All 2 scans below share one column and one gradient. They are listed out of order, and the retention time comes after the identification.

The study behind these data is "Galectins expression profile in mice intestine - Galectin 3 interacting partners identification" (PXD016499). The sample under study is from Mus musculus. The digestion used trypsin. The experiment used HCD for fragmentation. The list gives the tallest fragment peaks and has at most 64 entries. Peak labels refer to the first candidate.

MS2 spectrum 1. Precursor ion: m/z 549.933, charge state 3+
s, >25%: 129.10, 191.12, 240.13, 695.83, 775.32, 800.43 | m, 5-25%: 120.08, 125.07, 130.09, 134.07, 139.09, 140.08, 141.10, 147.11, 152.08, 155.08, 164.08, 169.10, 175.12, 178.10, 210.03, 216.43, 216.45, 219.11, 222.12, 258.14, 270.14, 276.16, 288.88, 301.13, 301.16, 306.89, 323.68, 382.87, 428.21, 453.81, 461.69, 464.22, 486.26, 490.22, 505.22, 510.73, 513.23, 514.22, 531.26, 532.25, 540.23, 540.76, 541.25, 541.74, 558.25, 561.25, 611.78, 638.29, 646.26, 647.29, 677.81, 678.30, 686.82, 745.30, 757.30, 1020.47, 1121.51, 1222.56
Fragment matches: y1-H2O 129.10; y1-NH3 130.09; y1 147.11; b3-H2O++ 169.10; b2-H2O 240.13; b2 258.14; int. PAT 270.14; y2 276.16; y5++ 323.68; int. PATTG 428.21; y13+++ 464.22; y9++ 510.73; y10++ 561.25; y11++ 611.78; y12-H2O++ 638.29; y12++ 647.29; b13-H2O++ 677.81; b13-NH3++ 678.30; b13++ 686.82; y13++ 695.83; y9 1020.47; y10 1121.51; y11 1222.56
Possible peptides:
- EKPATTGSDDVRDEK: 99%
Elution time: 17.2 minutes

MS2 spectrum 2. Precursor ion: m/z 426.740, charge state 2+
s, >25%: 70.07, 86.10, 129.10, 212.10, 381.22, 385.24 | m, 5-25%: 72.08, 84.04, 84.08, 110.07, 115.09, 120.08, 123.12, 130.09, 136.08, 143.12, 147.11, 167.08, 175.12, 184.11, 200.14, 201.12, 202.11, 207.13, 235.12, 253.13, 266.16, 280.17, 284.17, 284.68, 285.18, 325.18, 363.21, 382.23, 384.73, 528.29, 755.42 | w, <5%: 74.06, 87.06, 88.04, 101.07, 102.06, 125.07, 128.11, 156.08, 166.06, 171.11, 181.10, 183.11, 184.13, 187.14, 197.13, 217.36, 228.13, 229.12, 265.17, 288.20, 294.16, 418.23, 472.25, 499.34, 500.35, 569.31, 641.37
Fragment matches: P immonium 70.07; K-NH3 immonium 84.08; L/I immonium 86.10; N immonium 87.06; H immonium 110.07; F immonium 120.08; y1-H2O 129.10; y1-NH3 130.09; y1 147.11; a2 184.11; int. NI-CO 200.14; b2 212.10; int. NI 228.13; int. PH 235.12; y2-H2O 266.16; y2 284.17; b3 325.18; y3-H2O 363.21; y3 381.22; b4 472.25; y4 528.29; b5 569.31; y5 641.37; y6 755.42
Possible peptides:
- PNIFPHK: 99%
Elution time: 45.7 minutes